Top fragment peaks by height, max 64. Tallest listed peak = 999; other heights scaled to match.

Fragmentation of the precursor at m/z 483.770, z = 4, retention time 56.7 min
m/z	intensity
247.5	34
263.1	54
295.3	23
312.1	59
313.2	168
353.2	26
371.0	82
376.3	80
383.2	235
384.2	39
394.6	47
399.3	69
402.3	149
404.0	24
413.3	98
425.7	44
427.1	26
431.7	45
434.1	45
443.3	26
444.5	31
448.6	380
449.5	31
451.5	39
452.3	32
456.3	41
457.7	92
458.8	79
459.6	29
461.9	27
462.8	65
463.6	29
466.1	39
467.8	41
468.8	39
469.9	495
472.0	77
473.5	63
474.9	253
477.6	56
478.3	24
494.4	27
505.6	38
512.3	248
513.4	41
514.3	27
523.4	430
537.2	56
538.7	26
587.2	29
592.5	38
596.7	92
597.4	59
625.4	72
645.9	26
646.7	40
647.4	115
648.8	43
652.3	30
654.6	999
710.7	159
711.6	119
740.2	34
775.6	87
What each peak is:
y2	312.1
y3	383.2
y4	512.3
y5	625.4
y5++	313.2
y6++	371.0
b5++	523.4
b7++	654.6
b9++	775.6
a2	402.3
y3 isotope	384.2
y4 isotope	513.4
Assignment: [+229.1629]-ISK[+229.1629]EEFDLEAHR (0.99)
Modifications: a TMT 6/10/11-plex tag on the N-terminus and a TMT 6/10/11-plex tag on K3
Elemental formula: C80[13C]8H140N20[15N]2O26
Intensity explained: 42%
Cleavages seen: 6 of 11
From protein: Transcriptional adapter 1 (TADA1, Q96BN2)
Position in protein: 38-49
Observed mass: 1931.051 Da
Order not fixed by the main ion series: I1-E5, H11-R12

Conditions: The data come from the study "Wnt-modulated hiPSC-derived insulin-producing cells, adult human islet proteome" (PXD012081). Species of origin: Homo sapiens. Experimental condition: run type: fraction series; material: hiPSC-derived pancreatic endocrine cells and adult pancreatic islets (mixed in TMT pool); extract: basic pH reversed-phase peptide fraction. Proteolytic enzyme: trypsin. Spectra from Orbitrap Fusion, fragmentation method CID. Low-resolution MS/MS; allow 0.5 m/z on fragment masses.